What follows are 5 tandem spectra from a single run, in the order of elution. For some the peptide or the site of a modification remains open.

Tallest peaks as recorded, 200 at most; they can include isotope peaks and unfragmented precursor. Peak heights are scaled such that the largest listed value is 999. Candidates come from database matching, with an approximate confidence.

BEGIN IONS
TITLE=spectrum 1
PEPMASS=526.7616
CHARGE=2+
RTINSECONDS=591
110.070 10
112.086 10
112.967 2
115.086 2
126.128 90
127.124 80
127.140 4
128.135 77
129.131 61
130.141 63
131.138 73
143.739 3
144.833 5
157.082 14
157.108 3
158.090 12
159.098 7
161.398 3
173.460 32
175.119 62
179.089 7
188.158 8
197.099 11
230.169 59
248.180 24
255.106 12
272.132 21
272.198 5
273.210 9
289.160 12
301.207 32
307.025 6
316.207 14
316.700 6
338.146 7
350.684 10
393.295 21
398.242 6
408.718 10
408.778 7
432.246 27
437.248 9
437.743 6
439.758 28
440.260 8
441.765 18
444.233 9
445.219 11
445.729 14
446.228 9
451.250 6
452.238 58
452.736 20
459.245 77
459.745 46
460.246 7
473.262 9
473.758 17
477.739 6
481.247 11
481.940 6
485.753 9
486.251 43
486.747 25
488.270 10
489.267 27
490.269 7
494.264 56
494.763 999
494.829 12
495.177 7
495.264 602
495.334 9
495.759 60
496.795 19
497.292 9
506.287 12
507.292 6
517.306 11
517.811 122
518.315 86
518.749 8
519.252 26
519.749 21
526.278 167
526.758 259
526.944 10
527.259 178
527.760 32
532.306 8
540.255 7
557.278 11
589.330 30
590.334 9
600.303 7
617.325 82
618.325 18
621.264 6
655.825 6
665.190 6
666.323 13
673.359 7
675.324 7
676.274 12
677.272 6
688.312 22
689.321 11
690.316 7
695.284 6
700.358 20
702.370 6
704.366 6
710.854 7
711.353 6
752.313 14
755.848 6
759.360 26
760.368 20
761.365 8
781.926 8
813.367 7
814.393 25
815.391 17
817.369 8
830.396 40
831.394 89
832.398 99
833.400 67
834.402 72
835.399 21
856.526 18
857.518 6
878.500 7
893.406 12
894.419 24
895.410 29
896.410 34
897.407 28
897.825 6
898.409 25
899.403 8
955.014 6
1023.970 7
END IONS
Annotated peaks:
175.119: y1
289.160: y2
752.313: y6
301.207: b1
432.246: b2
489.267: b3
617.325: b4
157.108: y1-H2O
158.090: y1-NH3
272.132: y2-NH3
557.278: y5-CH4SO
688.312: y6-CH4SO
600.303: b4-NH3
700.358: b5-CH4SO
273.210: a1
589.330: a4
494.763: prec-CH4SO 2+
526.758: prec 2+
112.086: Imm-R-NH3
230.169: tag ion
126.128: tag reporter
127.124: tag reporter
128.135: tag reporter
129.131: tag reporter
130.141: tag reporter
131.138: tag reporter
490.269: b3 M+1
495.264: prec-CH4SO 2+ M+1
527.259: prec 2+ M+1
527.760: prec 2+ M+2
590.334: a4 M+1
618.325: b4 M+1
689.321: y6-CH4SO M+1
Sequence: (+229.16)-AMGQM(+15.99)NR (prob. 90%)

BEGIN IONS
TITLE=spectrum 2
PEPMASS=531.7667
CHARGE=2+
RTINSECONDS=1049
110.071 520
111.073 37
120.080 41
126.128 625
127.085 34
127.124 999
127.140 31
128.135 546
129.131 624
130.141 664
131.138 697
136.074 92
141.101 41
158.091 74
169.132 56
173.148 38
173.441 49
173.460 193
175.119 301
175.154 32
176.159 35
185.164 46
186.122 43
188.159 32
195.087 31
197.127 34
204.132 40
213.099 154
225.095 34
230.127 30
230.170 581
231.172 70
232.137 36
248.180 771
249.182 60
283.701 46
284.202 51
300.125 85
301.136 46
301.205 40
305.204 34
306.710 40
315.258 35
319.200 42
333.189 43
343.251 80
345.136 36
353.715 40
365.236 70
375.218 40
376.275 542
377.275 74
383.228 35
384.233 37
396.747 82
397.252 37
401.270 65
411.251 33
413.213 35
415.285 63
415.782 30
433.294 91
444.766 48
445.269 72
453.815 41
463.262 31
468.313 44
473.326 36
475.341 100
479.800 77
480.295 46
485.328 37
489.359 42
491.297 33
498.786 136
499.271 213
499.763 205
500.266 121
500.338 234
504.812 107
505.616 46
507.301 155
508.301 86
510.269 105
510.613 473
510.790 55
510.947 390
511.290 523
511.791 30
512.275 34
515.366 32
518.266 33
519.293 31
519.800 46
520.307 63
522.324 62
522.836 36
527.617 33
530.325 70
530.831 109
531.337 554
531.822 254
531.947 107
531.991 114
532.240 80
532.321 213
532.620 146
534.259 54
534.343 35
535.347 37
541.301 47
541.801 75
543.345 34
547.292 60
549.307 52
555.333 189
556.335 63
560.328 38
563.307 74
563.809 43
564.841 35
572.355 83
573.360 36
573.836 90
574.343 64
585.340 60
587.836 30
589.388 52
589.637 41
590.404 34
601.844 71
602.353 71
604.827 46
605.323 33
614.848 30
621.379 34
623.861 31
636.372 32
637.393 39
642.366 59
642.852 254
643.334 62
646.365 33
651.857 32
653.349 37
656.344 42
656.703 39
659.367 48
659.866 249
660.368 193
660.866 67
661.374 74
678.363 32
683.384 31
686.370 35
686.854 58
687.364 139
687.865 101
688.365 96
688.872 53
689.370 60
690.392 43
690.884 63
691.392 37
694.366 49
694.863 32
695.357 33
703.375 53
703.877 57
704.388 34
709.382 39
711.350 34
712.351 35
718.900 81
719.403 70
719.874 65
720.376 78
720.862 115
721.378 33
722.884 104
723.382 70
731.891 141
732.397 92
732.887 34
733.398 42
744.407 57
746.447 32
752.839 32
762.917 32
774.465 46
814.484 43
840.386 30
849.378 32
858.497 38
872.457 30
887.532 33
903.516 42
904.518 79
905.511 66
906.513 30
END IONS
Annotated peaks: no ion series assigned
Sequence: no confident match

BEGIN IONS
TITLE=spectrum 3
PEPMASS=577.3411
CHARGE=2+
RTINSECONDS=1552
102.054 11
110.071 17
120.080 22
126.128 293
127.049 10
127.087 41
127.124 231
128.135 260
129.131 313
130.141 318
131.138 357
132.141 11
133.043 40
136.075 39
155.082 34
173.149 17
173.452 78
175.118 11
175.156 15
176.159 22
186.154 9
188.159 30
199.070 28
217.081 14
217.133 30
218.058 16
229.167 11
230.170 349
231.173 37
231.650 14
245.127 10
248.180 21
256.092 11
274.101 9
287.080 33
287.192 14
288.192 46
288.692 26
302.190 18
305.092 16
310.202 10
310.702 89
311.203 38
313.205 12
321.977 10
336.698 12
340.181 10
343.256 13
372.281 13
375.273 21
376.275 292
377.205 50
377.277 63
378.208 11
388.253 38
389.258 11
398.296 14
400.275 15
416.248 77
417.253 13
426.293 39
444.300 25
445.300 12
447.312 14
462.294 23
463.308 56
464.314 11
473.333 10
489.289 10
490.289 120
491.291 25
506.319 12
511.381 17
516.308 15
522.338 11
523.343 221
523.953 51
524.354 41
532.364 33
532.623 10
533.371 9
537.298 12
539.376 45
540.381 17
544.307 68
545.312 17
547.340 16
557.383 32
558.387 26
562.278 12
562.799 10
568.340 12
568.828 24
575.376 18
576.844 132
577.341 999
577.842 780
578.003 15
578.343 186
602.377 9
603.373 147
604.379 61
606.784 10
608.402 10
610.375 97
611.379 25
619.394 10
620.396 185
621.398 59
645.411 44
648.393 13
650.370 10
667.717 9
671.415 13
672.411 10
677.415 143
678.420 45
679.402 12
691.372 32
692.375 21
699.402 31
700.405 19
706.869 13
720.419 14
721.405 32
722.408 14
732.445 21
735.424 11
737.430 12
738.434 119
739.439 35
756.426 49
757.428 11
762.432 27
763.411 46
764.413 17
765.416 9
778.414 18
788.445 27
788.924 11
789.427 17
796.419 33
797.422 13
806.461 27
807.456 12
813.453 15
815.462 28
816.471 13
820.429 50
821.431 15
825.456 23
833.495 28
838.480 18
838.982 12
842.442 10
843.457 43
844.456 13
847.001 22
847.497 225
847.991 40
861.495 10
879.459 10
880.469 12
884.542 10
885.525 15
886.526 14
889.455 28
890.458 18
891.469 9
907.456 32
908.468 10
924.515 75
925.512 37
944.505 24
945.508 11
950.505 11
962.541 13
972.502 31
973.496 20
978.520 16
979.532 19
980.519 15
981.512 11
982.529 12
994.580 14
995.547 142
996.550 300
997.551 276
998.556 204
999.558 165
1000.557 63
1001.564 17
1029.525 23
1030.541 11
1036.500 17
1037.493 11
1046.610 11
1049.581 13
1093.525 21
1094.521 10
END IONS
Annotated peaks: no ion series assigned
Sequence: no reliable match

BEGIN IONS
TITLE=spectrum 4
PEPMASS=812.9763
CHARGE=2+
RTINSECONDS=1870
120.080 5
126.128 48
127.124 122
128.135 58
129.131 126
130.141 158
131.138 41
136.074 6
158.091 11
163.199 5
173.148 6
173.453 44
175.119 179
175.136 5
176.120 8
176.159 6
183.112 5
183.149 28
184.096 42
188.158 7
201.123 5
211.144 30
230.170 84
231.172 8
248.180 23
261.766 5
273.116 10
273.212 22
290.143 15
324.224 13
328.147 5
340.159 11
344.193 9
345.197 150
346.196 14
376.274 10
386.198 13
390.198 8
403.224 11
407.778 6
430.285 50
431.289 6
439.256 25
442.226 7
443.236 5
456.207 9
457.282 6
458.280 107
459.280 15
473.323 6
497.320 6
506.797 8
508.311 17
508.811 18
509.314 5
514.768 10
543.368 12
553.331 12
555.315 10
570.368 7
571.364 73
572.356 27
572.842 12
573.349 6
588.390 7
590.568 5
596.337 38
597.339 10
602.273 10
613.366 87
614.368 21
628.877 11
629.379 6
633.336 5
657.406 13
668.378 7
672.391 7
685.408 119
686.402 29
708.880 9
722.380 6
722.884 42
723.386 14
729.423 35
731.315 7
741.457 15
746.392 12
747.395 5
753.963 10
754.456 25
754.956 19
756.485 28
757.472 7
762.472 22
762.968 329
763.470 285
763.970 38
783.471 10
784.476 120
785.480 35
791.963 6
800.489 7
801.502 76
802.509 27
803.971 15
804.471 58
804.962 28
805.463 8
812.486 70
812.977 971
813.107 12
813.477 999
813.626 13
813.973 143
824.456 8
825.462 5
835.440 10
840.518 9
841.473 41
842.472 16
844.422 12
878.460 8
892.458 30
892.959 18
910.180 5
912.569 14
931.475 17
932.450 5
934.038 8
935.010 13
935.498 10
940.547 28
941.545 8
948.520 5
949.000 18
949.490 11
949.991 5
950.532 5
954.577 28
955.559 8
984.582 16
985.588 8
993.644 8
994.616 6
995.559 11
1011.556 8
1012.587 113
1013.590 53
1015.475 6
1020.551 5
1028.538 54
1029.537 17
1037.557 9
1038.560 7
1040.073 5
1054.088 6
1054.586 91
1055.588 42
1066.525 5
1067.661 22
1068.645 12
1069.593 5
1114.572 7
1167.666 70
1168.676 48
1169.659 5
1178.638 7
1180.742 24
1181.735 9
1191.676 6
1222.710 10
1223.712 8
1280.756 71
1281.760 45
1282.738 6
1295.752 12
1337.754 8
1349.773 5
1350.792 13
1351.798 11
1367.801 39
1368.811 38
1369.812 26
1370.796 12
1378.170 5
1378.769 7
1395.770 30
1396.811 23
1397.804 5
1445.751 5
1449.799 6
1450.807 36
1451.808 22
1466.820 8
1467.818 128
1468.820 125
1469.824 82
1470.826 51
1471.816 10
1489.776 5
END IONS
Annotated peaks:
175.119: y1
290.143: y2
403.224: y3
1054.586: y6
1167.666: y7
1280.756: y8
345.197: b1
458.280: b2
571.364: b3
1222.710: b6
158.091: y1-NH3
273.116: y2-NH3
386.198: y3-NH3
1037.557: y6-NH3
430.285: a2
543.368: a3
803.971: prec-H2O 2+
804.471: prec-NH3 2+
812.977: prec 2+
136.074: Imm-Y
230.170: tag ion
126.128: tag reporter
127.124: tag reporter
128.135: tag reporter
129.131: tag reporter
130.141: tag reporter
131.138: tag reporter
176.120: y1 M+1
231.172: tag ion M+1
431.289: a2 M+1
459.280: b2 M+1
813.477: prec 2+ M+1
813.973: prec 2+ M+2
1038.560: y6-NH3 M+1
1055.588: y6 M+1
1168.676: y7 M+1
1223.712: b6 M+1
1281.760: y8 M+1
Sequence: (+229.16)-DLIYK(+229.16)MLDR (prob. 65%)

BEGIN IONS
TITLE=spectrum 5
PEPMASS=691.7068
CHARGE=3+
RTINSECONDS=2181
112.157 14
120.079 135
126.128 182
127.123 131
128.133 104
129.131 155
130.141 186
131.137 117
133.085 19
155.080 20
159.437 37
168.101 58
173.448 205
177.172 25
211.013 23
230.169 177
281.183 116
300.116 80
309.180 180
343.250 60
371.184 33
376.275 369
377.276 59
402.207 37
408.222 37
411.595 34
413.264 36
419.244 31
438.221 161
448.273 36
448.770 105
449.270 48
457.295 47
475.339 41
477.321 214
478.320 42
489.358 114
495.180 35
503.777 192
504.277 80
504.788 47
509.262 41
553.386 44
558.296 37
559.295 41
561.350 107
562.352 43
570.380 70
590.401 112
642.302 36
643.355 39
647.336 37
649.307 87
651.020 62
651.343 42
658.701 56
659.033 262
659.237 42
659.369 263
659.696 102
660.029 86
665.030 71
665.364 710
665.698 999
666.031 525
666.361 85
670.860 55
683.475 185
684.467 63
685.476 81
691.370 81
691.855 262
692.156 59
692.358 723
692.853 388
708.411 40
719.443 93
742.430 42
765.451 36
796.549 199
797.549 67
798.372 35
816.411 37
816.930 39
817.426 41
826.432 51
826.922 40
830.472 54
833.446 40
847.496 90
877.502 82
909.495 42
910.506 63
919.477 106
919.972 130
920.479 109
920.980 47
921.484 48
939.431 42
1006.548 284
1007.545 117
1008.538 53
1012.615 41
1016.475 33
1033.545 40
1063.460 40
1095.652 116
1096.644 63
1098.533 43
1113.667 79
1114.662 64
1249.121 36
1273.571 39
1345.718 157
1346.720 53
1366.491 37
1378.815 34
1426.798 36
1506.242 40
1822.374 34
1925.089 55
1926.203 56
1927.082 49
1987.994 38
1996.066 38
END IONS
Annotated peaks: no ion series assigned
Sequence: unknown

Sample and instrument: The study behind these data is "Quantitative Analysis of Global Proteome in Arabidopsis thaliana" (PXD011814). Source organism: Arabidopsis thaliana. The sample: material: seedling. Proteins were cut into peptides with trypsin. Measured on Q Exactive (HCD).